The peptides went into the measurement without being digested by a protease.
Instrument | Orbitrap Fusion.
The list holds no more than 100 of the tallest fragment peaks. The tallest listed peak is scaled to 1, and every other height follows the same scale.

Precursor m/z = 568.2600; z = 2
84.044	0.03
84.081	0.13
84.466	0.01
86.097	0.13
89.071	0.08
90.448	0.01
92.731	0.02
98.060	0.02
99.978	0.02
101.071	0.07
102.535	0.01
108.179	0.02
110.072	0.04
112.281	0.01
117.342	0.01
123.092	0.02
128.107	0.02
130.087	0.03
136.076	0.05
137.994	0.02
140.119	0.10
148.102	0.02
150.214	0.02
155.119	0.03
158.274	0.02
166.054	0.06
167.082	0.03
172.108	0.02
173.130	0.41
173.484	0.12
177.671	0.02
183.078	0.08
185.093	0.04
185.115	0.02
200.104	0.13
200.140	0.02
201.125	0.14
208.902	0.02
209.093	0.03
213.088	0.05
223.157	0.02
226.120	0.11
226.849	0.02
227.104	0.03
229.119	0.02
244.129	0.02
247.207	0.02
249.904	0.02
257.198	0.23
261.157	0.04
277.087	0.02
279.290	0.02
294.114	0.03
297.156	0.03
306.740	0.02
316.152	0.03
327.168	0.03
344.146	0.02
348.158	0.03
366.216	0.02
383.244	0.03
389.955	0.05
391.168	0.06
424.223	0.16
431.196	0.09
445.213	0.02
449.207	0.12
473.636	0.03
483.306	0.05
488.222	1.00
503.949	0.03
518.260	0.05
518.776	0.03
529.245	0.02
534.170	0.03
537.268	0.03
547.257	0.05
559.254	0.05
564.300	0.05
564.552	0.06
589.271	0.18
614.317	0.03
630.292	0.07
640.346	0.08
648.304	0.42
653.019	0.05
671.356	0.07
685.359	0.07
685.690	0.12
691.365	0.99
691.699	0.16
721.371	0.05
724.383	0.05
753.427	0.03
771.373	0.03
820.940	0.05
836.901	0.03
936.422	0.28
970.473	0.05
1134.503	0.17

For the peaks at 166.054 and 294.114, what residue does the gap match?
A difference of 128.060 is observed; it matches glutamine (Q), residue mass 128.059.

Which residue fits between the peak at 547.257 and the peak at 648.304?
Here the gap is 101.047, a match for threonine (T) with its residue mass of 101.048.

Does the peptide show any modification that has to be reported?
Yes. Reportable: oxidation on M10.

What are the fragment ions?
166.05 [y1], 294.11 [y2], 391.17 [y3], 488.22 [y4], 589.27 [y5], 936.42 [y8], 200.10 [b2], 297.16 [b3], 547.26 [b5], 648.30 [b6], 970.47 [b9], 277.09 [y2-17], 327.17 [y3-64], 424.22 [y4-64], 183.08 [b2-17], 529.25 [b5-18], 630.29 [b6-18], 172.11 [a2], 559.25 [parent-18^2], 348.16 [int. PSY], 449.21 [int. PSYT], 84.04 [immonium Q-17], 101.07 [immonium Q], 136.08 [immonium Y]

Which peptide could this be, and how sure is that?
AQPSYTPPQM(+15.99) [very strong, 99%]

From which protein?
Homeobox protein Meis2 (MEIS2, O14770), residues 403 to 412.

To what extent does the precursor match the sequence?
Against the calculated m/z of 568.2581, the error is +3.4 ppm.

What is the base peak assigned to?
The m/z 488.222 peak is y4, meaning the last 4 residues (PPQM), charge 1+.

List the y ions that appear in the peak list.
y1, y2, y3, y4, y5 and y8.